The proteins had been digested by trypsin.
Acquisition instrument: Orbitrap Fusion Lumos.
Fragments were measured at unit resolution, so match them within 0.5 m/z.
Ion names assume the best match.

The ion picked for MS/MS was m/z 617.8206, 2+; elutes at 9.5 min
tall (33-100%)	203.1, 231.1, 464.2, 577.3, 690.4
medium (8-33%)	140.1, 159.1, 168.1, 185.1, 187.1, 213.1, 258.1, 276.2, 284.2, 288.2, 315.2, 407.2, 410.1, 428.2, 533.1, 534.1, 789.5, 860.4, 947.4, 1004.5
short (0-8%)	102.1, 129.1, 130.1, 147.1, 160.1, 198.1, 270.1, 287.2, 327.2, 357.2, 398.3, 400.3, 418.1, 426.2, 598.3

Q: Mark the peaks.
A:
- 147.1: y1 +K
- 276.2: y2 +E
- 407.2: y3 +M
- 464.2: y4 +G
- 577.3: y5 +L
- 690.4: y6 +I
- 789.5: y7 +V
- 860.4: y8 +A
- 947.4: y9 +S
- 1004.5: y10 +G
- 231.1: b2 +TE
- 288.2: b3 +G
- 129.1: y1-18
- 130.1: y1-17
- 258.1: y2-18
- 213.1: b2-18
- 270.1: b3-18
- 357.2: b4-18
- 428.2: b5-18
- 203.1: a2
- 418.1: a5

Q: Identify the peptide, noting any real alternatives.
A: {"TEGSAVILGMEK": 0.99}